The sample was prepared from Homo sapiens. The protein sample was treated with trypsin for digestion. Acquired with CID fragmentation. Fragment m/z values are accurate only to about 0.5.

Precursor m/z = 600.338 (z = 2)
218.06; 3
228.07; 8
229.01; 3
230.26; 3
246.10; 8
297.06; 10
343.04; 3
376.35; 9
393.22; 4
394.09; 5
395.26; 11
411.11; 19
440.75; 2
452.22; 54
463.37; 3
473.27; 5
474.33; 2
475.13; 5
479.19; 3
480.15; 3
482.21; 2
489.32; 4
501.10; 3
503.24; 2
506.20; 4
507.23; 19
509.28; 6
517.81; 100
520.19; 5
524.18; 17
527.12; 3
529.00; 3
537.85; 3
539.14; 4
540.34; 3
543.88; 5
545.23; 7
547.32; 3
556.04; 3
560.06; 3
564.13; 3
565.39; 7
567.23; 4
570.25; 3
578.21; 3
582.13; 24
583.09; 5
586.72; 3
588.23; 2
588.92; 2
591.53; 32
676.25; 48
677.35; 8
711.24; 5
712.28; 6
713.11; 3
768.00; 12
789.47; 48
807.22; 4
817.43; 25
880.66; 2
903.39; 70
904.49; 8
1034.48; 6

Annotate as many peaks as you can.
297.06 is y2, 393.22 is b1, 394.09 is y3-NH3, 411.11 is y3, 507.23 is y4-NH3, 524.18 is y4, 545.23 is b3-H2O, 591.53 is p-H2O 2+, 676.25 is b4, 789.47 is b5, 903.39 is b6, 904.49 is b6 iso1, 1034.48 is b7

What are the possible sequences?
* [+229.1629]-YLGIINMF, probability 99%